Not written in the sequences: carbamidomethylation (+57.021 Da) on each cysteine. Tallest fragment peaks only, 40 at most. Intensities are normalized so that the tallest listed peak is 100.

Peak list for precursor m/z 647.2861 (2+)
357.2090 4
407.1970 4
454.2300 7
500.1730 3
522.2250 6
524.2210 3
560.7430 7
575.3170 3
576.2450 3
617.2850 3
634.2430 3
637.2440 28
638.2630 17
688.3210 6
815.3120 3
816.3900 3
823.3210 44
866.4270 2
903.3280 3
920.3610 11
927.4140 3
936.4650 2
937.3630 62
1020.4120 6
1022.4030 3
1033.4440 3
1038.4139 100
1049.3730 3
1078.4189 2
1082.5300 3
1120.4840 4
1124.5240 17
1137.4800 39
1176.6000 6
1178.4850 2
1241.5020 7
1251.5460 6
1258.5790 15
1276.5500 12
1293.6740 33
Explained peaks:
- 407.1970: y3
- 522.2250: y4
- 637.2440: y5
- 823.3210: y6
- 937.3630: y7
- 1038.4139: y8
- 1137.4800: y9
- 357.2090: b4
- 1020.4120: y8-18
- 454.2300: b5-17
Proposed sequence: GVVTNWDDMEK 99%
PTMs: none
Chemical formula: C55H84N14O20S
Mass error: -10.1 ppm
Bond coverage: 7 of 10
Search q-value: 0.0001
Protein's organism: Periconia digitata
Cleavage: one end was not made by the enzyme

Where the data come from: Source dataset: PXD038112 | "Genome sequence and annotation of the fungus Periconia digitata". The sample was prepared from Periconia digitata. Sample conditions: strain: Y3 (CNCM I-4278); material: mycelium. Proteolytic enzyme: trypsin. Instrument = timsTOF Pro.